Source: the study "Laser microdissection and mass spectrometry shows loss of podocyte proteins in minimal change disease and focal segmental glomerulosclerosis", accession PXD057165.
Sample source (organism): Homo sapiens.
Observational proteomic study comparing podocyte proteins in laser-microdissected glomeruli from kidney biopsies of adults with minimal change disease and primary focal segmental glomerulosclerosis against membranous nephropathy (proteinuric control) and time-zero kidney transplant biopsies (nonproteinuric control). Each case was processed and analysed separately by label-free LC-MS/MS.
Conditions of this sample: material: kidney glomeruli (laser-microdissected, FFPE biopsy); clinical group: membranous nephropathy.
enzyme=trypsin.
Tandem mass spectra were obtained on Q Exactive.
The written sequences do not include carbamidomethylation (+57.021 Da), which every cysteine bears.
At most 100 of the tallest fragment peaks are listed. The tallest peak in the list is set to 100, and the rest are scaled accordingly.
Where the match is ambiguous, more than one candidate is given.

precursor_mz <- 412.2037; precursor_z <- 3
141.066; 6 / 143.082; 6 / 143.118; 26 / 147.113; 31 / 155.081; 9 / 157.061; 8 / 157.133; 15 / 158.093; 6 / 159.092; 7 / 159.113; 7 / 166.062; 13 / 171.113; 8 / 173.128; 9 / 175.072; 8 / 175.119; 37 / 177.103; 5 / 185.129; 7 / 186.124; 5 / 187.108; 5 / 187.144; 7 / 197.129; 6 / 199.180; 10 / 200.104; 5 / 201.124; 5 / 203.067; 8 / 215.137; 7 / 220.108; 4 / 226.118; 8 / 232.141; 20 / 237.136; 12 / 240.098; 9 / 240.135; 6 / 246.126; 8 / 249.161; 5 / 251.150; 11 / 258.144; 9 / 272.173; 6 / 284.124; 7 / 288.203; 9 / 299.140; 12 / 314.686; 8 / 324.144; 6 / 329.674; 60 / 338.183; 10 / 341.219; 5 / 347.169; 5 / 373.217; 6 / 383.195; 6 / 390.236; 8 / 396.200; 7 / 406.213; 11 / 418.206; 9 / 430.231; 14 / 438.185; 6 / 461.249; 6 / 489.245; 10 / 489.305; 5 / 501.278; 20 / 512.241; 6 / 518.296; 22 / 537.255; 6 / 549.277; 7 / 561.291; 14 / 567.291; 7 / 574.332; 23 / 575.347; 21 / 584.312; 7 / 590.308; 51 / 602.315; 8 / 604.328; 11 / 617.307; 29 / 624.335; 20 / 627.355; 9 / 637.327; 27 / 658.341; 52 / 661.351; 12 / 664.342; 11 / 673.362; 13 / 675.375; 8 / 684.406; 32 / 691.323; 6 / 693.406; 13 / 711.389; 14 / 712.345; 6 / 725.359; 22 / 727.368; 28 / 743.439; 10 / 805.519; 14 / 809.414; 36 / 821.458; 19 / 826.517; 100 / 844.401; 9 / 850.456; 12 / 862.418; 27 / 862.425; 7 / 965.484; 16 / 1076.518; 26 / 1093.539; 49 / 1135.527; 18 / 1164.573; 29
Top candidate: VSWHSAHGPEK
Confidence in the match: strong
Chemical formula: C55H79N17O16
Precursor mass error: +0.2 ppm
Bonds covered: 8 of 10
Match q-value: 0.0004
Protein: Collagen alpha-1(VII) chain (COL7A1, Q02388)
Residues: 717-727
Peak identities: 147.113 [y1]; 430.231 [y4]; 567.291 [y5]; 725.359 [y7]; 862.418 [y8]; 1135.527 [y10]; 187.108 [b2]; 299.140 [b5^2]; 258.144 [y2-18]; 549.277 [y5-18]; 159.113 [a2]; 159.092 [immonium W]